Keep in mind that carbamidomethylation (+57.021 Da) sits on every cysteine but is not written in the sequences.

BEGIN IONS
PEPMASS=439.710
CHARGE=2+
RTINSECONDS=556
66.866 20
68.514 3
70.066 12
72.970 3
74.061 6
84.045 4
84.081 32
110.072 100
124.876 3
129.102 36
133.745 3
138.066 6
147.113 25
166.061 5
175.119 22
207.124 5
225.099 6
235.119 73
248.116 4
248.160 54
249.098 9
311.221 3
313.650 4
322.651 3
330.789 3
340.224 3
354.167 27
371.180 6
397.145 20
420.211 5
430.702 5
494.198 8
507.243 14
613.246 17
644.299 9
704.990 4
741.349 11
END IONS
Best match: HPHSGDTK (prob. 0.99)
Modifications: none | Elemental formula: C36H55N13O13 | Monoisotopic mass: 877.4042 Da | Explained intensity: 84% | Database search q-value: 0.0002 | Taxon: Canis lupus | Order not shown by the fragments: G5-D6
Interpreted peaks: imm. P 70.07; imm. T 74.06; imm. K-NH3 84.08; imm. H 110.07; y(1)-H2O 129.10; y(1) 147.11; a(2) 207.12; int. HS 225.10; b(2) 235.12; y(2) 248.16; y(6)-H2O++ 313.65; y(6)++ 322.65; b(3)-H2O 354.17; y(7)++ 371.18; int. HSGD 397.15; y(4) 420.21; parent-H2O++ 430.70; int. PHSGD 494.20; y(5) 507.24; b(6)-H2O 613.25; y(6) 644.30; y(7) 741.35

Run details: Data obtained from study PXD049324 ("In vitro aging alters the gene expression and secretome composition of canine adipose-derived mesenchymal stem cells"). The sample under study is from Canis lupus familiaris. The study asks how in vitro aging (serial passaging) of canine adipose-derived mesenchymal stem cells changes their gene expression and secretome. Conditioned serum-free medium was collected from cells of six donors at passages 3 and 6 and analysed by LC-MS/MS proteomics. Conditions of this sample: strain: adipose-derived mesenchymal stem cells; material: secretome (conditioned culture medium); health: healthy donor; medium: serum-free DMEM low glucose, 48 h; extract: TCA/deoxycholate protein precipitation, trypsin digest. Enzymatic digestion was performed using trypsin. Acquisition was done on Q Exactive Plus.